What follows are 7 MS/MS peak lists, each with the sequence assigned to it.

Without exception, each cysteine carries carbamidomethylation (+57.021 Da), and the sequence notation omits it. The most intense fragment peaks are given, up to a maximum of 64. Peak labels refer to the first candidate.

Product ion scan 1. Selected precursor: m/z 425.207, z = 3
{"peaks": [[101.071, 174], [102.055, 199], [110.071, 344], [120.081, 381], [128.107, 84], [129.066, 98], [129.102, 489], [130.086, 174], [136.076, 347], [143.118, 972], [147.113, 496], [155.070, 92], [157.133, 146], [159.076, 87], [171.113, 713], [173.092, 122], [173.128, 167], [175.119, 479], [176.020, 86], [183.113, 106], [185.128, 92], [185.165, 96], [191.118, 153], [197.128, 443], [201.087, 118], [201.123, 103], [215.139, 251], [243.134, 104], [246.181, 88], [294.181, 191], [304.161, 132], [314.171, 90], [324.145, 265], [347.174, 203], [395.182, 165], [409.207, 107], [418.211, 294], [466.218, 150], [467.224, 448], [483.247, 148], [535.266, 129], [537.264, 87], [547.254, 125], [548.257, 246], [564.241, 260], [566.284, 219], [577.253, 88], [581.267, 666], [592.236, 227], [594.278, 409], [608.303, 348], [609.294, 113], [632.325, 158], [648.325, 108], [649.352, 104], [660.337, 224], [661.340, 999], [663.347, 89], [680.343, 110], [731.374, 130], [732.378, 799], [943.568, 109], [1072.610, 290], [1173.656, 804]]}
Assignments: 581.267 y4+ | 175.119 y1+ | 467.224 y3+ | 594.278 b5+ | 136.076 imm Y | 110.071 imm H | 324.145 b2+ | 564.241 y4-NH3+ | 566.284 a5+ | 347.174 b6++ | 102.055 imm E | 101.071 imm Q | 395.182 b3+ | 466.218 b4+ | 304.161 y2+ | 535.266 y9-H2O++ | 577.253 b5-NH3+
What it could be:
  WHAAQVNYER [99%]
Protein match: Nuclear pore complex protein TPRa (NbTPRa, W6JLY5); Observed mass: 1272.599 Da

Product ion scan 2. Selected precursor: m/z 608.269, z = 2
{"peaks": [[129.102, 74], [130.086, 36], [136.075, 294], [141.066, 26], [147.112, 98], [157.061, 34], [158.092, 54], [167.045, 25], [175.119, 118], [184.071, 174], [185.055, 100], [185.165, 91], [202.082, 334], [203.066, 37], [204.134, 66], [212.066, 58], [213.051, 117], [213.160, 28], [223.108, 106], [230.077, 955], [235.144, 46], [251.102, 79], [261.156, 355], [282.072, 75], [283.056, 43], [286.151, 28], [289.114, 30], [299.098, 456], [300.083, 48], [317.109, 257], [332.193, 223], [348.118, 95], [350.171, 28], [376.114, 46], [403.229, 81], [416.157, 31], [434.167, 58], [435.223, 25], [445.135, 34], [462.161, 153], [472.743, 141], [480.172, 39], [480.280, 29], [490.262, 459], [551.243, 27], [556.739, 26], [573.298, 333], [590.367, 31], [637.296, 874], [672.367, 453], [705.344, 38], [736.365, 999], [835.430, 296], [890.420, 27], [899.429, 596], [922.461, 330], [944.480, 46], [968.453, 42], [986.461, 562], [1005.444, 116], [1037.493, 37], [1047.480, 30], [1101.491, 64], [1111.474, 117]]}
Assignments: 736.365 y8+ | 230.077 b2+ | 637.296 y7+ | 899.429 y9+ | 986.461 y10+ | 490.262 y6+ | 299.098 b3-H2O+ | 672.367 y8-CH4SO+ | 261.156 y3+ | 202.082 a2+ | 573.298 y7-CH4SO+ | 922.461 y10-CH4SO+ | 835.430 y9-CH4SO+ | 136.075 imm Y | 317.109 b3+ | 332.193 y4+ | 462.161 b4-H2O+ | 213.051 b2-NH3+ | 223.108 SY-CO internal | 185.055 DS-H2O internal | 147.112 y1+ | 403.229 y5+ | 251.102 SY internal | 129.102 y1-H2O+ | 204.134 y2+ | 1101.491 y11+ | 212.066 b2-H2O+ | 300.083 b3-NH3+ | 968.453 y10-H2O+ | 480.172 b4+ | 1037.493 y11-CH4SO+ | 203.066 DS internal | 130.086 y1-NH3+ | 289.114 a3+ | 350.171 SYV internal | 551.243 y11++
What it could be:
  NDSYVM(ox)SAAGGK [99%]
Observed mass: 1214.523 Da

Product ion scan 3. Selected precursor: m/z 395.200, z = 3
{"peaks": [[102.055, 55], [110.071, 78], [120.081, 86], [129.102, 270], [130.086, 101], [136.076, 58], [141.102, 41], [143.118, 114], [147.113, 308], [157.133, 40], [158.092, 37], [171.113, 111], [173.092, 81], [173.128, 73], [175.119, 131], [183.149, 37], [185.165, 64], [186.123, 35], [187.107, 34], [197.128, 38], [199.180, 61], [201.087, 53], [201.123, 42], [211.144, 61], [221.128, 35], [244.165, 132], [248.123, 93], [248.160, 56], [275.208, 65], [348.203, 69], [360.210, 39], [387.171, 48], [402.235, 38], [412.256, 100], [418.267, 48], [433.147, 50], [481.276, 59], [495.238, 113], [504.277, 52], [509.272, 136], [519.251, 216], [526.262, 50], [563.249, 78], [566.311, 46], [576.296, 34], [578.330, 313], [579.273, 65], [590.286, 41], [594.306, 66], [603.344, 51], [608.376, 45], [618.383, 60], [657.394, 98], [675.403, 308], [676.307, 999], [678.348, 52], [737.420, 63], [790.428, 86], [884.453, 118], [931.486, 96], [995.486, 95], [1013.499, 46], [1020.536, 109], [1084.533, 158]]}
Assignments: 519.251 y5+ | 175.119 y1+ | 495.238 b4+ | 248.123 b4++ | 110.071 imm H | 348.203 b3+ | 594.306 b5+ | 566.311 a5+ | 590.286 y6+ | 158.092 y1-NH3+ | 576.296 b5-H2O+
What it could be:
  HPLM(ox)VAGTADR [90%]
Observed mass: 1182.578 Da

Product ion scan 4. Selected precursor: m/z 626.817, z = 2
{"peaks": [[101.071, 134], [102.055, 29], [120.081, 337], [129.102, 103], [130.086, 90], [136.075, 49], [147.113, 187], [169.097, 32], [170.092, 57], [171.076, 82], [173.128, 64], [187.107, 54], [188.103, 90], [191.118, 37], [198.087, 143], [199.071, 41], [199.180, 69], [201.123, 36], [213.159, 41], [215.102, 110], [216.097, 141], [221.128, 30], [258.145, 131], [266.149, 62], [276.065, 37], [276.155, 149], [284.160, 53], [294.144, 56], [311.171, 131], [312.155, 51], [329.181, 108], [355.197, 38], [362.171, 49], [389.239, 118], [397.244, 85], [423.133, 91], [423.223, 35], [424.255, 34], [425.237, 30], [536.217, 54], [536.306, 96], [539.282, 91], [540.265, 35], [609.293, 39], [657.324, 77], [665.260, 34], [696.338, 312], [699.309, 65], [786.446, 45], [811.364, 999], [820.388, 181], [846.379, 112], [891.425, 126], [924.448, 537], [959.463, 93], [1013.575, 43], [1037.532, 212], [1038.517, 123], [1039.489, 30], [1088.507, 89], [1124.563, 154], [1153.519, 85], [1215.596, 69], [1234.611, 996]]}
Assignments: 811.364 y6+ | 924.448 y7+ | 120.081 imm F | 696.338 y5+ | 1037.532 y8+ | 147.113 y1+ | 1124.563 y9+ | 276.155 y2+ | 198.087 b2-H2O+ | 216.097 b2+ | 101.071 a1+ | 258.145 y2-H2O+ | 311.171 b3-H2O+ | 389.239 y3+ | 846.379 b7-H2O+ | 329.181 b3+ | 129.102 y1-H2O+ | 536.306 y4+ | 959.463 b8-H2O+ | 423.133 DCF internal | 539.282 b5-H2O+ | 130.086 y1-NH3+ | 188.103 a2+ | 1088.507 b9-H2O+ | 699.309 b6-H2O+ | 173.128 SL-CO internal | 536.217 IDCF internal | 312.155 b3-NH3+ | 199.071 b2-NH3+ | 276.065 DC internal | 201.123 SL internal | 540.265 b5-NH3+ | 424.255 b4-H2O+ | 425.237 b4-NH3+ | 102.055 imm E
What it could be:
  QSLIDCFLEK [99%]
Observed mass: 1251.619 Da

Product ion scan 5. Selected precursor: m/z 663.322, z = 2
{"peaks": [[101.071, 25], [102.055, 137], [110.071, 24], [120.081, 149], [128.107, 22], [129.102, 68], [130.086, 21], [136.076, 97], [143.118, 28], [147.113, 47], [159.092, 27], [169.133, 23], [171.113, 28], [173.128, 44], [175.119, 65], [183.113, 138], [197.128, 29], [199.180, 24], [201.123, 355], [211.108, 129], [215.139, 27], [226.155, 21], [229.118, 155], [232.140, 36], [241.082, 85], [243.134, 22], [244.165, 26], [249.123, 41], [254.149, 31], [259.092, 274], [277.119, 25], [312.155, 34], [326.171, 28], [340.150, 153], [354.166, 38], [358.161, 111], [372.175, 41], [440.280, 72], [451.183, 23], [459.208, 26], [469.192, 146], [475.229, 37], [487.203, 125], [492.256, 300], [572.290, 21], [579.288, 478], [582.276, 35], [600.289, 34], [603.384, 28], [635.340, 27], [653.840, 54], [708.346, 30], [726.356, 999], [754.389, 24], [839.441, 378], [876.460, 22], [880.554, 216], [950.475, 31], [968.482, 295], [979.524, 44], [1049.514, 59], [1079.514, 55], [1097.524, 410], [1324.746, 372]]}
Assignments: 726.356 y6+ | 579.288 y5+ | 1097.524 y9+ | 839.441 y7+ | 201.123 a2+ | 492.256 y4+ | 968.482 y8+ | 259.092 EE internal | 229.118 b2+ | 340.150 b3-H2O+ | 120.081 imm F | 469.192 b4-H2O+ | 102.055 a1+ | 211.108 b2-H2O+ | 487.203 b4+ | 358.161 b3+ | 136.076 imm Y | 241.082 EE-H2O internal | 175.119 y1+ | 1079.514 y9-H2O+ | 372.175 EEI internal | 354.166 EEI-H2O internal | 475.229 y4-NH3+ | 232.140 y2+ | 582.276 b5-H2O+ | 600.289 b5+ | 950.475 y8-H2O+ | 708.346 y6-H2O+ | 215.139 EI-CO internal | 459.208 a4+ | 243.134 EI internal | 572.290 a5+
What it could be:
  EVEEIFSPYGR [99%]
Observed mass: 1324.629 Da

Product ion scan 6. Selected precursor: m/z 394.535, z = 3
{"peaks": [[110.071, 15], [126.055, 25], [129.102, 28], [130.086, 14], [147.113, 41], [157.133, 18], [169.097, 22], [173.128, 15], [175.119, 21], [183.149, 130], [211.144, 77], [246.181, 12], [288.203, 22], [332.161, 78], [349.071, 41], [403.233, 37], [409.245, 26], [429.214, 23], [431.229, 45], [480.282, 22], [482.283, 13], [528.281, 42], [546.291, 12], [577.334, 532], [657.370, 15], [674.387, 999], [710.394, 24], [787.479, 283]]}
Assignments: 403.233 y3+ | 288.203 y2+ | 175.119 y1+ | 173.128 a2+ | 110.071 imm H
What it could be:
  SLDHATPGDIR [90%]
Observed mass: 1180.583 Da

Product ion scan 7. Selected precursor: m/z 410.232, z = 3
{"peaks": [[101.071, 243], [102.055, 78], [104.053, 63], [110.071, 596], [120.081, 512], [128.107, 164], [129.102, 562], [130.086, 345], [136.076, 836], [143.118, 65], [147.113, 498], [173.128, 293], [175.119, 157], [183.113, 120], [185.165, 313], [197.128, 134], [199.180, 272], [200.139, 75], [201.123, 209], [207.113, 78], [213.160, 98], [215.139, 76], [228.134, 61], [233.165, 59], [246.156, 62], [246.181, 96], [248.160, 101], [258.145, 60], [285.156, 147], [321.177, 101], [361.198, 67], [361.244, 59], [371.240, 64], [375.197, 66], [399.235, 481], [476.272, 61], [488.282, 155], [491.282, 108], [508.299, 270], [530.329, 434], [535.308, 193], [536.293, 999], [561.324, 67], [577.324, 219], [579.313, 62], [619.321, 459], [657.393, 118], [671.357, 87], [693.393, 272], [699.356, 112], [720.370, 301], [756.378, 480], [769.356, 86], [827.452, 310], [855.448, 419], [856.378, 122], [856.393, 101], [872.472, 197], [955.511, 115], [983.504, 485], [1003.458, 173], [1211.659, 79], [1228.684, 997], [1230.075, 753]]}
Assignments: 536.293 b4+ | 1228.684 parent+ | 136.076 imm Y | 110.071 imm H | 129.102 y1-H2O+ | 147.113 y1+ | 983.504 b8+ | 399.235 b3+ | 756.378 b6+ | 530.329 y5+ | 855.448 b7+ | 130.086 y1-NH3+ | 827.452 a7+ | 693.393 y6+ | 508.299 a4+ | 101.071 imm Q | 285.156 GVQ internal | 955.511 a8+ | 699.356 b5+ | 246.181 y2+ | 671.357 a5+ | 102.055 imm E | 371.240 a3+
What it could be:
  RLEHYGVQVK [99%]
Protein match: RNA helicase (LOC104235264, A0A1U7XK12); Observed mass: 1227.674 Da

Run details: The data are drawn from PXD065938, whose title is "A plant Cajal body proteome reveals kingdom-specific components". The sample was obtained from Nicotiana benthamiana. The proteins had been digested by trypsin. These are deconvoluted peaks, so an ion of higher charge, the precursor included, can appear at its 1+ m/z.